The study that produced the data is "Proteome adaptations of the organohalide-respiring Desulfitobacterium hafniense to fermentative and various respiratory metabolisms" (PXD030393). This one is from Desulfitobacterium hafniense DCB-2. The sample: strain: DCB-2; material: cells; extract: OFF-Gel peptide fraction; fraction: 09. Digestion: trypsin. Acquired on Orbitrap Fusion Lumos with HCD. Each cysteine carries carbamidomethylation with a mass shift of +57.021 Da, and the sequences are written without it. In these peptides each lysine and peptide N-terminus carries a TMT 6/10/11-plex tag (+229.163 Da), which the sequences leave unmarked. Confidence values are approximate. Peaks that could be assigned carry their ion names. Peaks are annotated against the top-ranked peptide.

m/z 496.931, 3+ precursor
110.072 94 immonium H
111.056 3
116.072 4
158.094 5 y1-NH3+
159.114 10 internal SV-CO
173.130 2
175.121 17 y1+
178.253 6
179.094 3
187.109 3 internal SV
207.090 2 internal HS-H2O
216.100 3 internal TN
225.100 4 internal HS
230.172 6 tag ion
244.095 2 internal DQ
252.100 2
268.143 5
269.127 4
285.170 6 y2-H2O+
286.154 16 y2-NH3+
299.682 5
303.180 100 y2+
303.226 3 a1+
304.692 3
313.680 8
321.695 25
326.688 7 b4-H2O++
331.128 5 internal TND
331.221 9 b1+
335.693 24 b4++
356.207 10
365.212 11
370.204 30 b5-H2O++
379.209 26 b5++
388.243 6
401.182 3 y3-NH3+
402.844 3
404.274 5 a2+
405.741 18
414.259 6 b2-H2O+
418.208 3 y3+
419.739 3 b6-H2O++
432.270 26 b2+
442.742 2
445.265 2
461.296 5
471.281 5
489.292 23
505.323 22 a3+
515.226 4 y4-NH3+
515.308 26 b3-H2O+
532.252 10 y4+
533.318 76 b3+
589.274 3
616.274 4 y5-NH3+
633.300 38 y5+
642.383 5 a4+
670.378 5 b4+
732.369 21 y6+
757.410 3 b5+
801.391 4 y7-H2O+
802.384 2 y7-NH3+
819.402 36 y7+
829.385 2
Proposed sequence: TTTHSVTNDQR [secure]
Modified residues: only the fixed ones; Molecular formula: C57[13C]4H102N19[15N]O23; Theoretical neutral mass: 1487.7531 Da; Measured neutral mass: 1487.771 Da; Order not shown by the fragments: none